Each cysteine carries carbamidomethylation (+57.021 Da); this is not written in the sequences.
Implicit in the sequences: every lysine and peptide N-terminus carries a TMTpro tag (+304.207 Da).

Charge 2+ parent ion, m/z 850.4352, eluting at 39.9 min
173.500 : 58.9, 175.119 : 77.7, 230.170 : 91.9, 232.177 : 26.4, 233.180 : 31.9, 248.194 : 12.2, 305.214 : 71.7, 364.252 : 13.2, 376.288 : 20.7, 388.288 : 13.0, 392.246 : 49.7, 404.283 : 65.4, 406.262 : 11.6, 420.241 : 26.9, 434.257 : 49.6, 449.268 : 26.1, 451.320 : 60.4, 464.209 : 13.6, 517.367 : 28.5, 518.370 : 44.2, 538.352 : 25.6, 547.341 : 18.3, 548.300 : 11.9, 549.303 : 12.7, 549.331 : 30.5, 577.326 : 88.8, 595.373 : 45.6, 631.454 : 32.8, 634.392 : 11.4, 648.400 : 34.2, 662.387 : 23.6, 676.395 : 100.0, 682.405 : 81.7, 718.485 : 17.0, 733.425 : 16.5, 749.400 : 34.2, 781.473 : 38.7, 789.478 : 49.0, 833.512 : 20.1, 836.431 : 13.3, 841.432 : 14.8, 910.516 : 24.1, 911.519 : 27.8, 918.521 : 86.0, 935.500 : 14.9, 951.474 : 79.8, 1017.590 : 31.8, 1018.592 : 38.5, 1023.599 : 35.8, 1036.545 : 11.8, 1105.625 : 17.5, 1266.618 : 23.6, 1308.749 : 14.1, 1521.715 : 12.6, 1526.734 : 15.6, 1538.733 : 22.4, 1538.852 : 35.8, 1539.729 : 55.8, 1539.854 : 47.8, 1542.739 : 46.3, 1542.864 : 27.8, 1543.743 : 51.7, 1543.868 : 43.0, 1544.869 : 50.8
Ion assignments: 175.119 y1, 464.209 y4, 951.474 y9, 1266.618 y12, 434.257 b1, 547.341 b2, 749.400 b4, 836.431 b5, 935.500 b6, 1036.545 b7, 406.262 a1, 841.432 precursor-H2O++, 305.214 intact tag
Possible identities: {"ELSDSVTLSSSDR": "confident, 99%"}
PTMs: only the fixed ones
Elemental formula: C63[13C]7H119N17[15N]2O29
Precursor mass error: -2.2 ppm
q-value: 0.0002
Protein match: Nuclear pore complex protein Nup155 (Nup155, P37199)
Protein positions: 1227-1239
Taxon: Rattus norvegicus
Precursor neutral mass: 1698.856 Da
Further peaks fit a co-eluting peptide: SGQVLEVSGSK (2+), giving 449.268 b2, 451.320 y1, 538.352 y2, 577.326 b3, 595.373 y3, 676.395 b4, 682.405 y4, 781.473 y5, 789.478 b5, 910.516 y6, 918.521 b6, 1017.590 b7, 1023.599 y7

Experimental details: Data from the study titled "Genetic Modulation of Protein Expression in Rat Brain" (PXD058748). Organism: Rattus norvegicus. Experimental condition: material: whole brain. Enzyme used for proteolysis: trypsin. Spectra from Orbitrap Fusion, fragmentation method HCD.